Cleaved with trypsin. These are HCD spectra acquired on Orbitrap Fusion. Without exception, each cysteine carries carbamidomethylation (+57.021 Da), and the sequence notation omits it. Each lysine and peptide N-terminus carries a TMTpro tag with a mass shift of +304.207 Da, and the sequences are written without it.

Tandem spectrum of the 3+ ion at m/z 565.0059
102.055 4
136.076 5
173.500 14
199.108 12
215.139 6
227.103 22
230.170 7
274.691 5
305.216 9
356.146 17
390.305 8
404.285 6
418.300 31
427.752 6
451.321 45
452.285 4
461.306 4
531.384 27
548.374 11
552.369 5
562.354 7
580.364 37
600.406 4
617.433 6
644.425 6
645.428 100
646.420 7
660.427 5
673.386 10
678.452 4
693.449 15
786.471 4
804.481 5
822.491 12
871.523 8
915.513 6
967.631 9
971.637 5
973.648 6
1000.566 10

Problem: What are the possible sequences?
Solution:
1) ILNPEEIEK, 0.99

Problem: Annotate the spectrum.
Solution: 451.321: y1, 580.364: y2, 693.449: y3, 822.491: y4, 418.300: b1, 531.384: b2, 645.428: b3, 871.523: b5, 1000.566: b6, 562.354: y2-H2O, 804.481: y4-H2O, 390.305: a1, 617.433: a3, 199.108: int. PE-CO, 227.103: int. PE, 356.146: int. PEE, 102.055: imm(E), 305.216: tag ion